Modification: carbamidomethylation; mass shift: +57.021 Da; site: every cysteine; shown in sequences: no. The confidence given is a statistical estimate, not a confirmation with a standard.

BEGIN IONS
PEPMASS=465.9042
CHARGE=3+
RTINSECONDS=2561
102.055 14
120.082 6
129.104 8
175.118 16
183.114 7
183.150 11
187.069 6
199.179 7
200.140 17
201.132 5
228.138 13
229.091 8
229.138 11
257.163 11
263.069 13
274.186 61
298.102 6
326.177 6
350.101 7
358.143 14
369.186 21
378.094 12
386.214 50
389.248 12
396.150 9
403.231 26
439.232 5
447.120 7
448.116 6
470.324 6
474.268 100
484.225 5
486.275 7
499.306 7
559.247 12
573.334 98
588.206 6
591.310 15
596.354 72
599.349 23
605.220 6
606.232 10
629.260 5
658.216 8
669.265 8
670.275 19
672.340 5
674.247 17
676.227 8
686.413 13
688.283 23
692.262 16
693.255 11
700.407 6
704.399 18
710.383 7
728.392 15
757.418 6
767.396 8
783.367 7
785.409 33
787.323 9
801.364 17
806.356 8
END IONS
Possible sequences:
- NNEPTMIPIPNR	90%
PTMs: none | Elemental formula: C59H98N18O19S | Calculated monoisotopic mass: 1394.6976 Da | Share of listed intensity explained: 19% | Backbone bonds with an ion: 5 of 11 | Neutral mass: 1394.691 Da | Stretches of unproven order: E3-I7, P10-N11
Fragment matches: 102.055 [imm E], 175.118 [y1], 229.091 [b2], 369.186 [y3-NH3], 386.214 [y3], 499.306 [y4], 596.354 [y5], 669.265 [b6-H2O]

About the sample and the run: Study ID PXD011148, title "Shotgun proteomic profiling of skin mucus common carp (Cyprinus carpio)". This one is from Cyprinus carpio. Recorded for this sample: material: skin mucus; treatment: Ichthyophthirius multifiliis exposure by cohabitation; time: 1 day post-exposure; group: exposed 1 day. The protein sample was treated with trypsin for digestion. Instrument = TripleTOF 5600.